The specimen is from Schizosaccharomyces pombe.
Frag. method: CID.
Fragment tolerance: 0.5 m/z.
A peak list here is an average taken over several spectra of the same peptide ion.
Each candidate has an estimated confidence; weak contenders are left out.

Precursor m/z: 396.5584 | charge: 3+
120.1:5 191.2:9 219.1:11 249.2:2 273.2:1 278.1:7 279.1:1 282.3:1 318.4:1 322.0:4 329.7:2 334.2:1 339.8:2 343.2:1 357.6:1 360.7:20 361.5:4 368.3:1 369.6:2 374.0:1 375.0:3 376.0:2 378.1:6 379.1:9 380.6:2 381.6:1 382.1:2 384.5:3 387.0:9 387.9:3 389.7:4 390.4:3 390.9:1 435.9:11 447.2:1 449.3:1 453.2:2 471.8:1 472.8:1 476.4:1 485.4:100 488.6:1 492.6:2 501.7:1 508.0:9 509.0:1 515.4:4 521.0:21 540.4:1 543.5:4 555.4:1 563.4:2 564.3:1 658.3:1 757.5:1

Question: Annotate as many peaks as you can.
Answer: 191.2 is a2 | 219.1 is b2 | 329.7 is y6(2+) | 379.1 is y7(2+) | 435.9 is y8(2+) | 485.4 is y9(2+) | 521.0 is y10(2+)

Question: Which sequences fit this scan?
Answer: {"FAVIVHGIM(ox)GK": "firm, 99%"}

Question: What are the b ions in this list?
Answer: b2.